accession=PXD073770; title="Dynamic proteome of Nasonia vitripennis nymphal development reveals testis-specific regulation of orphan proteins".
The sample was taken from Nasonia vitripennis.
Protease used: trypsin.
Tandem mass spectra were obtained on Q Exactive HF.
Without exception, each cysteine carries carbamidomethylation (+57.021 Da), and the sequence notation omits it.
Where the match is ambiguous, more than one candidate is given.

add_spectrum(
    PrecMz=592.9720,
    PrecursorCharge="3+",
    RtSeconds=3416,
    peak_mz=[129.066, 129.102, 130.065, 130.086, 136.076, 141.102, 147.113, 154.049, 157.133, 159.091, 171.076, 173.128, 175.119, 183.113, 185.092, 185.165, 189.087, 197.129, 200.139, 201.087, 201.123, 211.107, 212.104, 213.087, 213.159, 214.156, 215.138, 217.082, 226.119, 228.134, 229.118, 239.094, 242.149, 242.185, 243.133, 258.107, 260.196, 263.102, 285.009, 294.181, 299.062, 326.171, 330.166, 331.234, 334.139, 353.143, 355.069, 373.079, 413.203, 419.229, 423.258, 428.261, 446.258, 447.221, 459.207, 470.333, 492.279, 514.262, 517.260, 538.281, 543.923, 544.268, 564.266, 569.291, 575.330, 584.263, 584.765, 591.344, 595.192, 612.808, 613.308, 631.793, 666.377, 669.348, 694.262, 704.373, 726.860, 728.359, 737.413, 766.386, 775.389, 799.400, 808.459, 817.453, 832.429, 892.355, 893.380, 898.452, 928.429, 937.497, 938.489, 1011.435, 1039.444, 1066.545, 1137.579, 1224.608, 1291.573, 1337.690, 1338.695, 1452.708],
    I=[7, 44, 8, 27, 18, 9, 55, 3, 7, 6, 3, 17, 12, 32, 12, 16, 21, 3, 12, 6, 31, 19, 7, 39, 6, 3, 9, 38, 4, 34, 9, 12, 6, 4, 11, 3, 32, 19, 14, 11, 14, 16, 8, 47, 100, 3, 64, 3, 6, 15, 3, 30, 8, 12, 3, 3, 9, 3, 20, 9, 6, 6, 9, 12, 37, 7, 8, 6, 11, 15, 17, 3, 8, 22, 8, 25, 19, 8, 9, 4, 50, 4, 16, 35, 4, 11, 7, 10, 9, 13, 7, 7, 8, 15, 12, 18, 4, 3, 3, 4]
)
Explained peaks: y(1) (147.113), y(2) (260.196), y(3) (423.258), y(4) (538.281), y(5) (666.377), y(6) (737.413), y(7) (808.459), y(8) (937.497), y(9) (1066.545), y(10) (1137.579), y(10)++ (569.291), y(11) (1224.608), y(11)++ (612.808), y(12) (1337.690), y(12)++ (669.348), y(13) (1452.708), y(13)++ (726.860), y(14)++ (775.389), y(14)+++ (517.260), b(2) (228.134), y(1)-H2O (129.102), y(1)-NH3 (130.086), y(2)-H2O (242.185), y(14)-H2O++ (766.386), b(2)-NH3 (211.107), a(2) (200.139), int PDL (326.171), int PDLS (413.203), imm Y (136.076), y(11)++ 13C (613.308), y(12) 13C (1338.695)
Sequence: INPDLSAEEAAKDYIK (99%)
Mods: none | Monoisotopic mass: 1775.8941 Da | Error: +0.0 ppm | Explained intensity: 36% | Bonds covered: 14 of 15 | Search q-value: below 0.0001 | Taxon: Nasonia vitripennis